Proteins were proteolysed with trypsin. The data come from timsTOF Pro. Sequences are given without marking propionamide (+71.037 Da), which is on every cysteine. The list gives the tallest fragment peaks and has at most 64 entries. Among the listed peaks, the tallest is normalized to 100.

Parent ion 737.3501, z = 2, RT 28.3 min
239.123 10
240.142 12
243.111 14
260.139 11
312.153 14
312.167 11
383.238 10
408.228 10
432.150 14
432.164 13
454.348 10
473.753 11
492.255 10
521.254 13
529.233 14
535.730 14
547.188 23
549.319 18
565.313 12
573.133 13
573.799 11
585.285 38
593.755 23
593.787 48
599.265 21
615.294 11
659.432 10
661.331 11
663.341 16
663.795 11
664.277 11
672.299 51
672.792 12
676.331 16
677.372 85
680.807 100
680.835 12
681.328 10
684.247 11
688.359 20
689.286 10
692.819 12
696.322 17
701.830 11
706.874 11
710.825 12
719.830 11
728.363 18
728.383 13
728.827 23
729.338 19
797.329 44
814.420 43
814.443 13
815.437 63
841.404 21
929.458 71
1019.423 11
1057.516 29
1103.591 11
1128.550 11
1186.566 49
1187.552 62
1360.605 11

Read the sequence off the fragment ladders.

The precursor appears at m/z 737.3501 with charge 2+; its neutral mass is 1472.686 Da.

The y series goes from the C-terminus, and its starting value is water plus a proton (19.018):
y? 549.319: +530.301 = a gap (residues unknown)
y? 677.372: +128.053 = Q
y? 814.443: +137.071 = H
y? 929.458: +115.015 = D
y? 1057.516: +128.058 = Q
y? 1186.566: +129.050 = E
y? 1360.605: +174.039 = C(+71.04)
MH+ - last y ion: 113.09 = L/I

Combined: LCEQDHQ(530.301 Da). These steps give only the mass of each gap. L stands for leucine or isoleucine, which have the same mass.

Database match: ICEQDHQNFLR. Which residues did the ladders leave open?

NFLR accounts for the 530.301 gap (calc. 530.297).
Calculated mass 1472.683 Da; observed 1472.686 Da.

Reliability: very strong
Interpreted peaks: 243.11: int QN; 260.14: a2; 547.19: int CEQD; 549.32: y4; 593.76: b9++; 593.79: y9++; 672.30: y10-NH3++; 677.37: y5; 680.81: y10++; 728.83: precursor-NH3++; 797.33: b6; 814.44: y6; 929.46: y7; 1057.52: y8; 1186.57: y9; 1360.61: y10